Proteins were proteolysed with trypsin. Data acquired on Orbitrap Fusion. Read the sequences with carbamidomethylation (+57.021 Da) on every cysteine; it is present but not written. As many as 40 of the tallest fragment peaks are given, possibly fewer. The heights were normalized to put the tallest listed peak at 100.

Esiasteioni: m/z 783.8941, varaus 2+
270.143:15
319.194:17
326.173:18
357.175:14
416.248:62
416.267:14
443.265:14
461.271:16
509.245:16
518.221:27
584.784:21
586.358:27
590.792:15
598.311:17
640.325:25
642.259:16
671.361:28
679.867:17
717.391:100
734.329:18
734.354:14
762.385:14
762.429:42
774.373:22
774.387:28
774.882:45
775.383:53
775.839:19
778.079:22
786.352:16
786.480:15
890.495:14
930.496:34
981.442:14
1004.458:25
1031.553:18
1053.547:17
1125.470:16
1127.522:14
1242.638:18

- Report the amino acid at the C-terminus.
  Lysine, K.

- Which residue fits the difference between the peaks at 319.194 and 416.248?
  The gap amounts to 97.054; the matching residue is proline (P) at residue mass 97.053.

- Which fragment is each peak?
  319.194 (y3 +TAK), 416.248 (y4 +P), 586.358 (y6 +GL), 717.391 (y7 +M), 930.496 (y9 +NV), 1031.553 (y10 +T), 734.354 (y14²⁺), 981.442 (b9), 518.221 (b5-H2O), 774.882 (p-H2O²⁺), 775.383 (p-NH3²⁺), 270.143 (internal PTA)

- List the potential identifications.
  VEGSYTNVMGLPTAK (prob. 99%)
Probable second peptide in the scan: IIVSTYQSITGTGVK [z=2] - 461.271 (y5), 762.429 (y8), 890.495 (y9), 1053.547 (y10)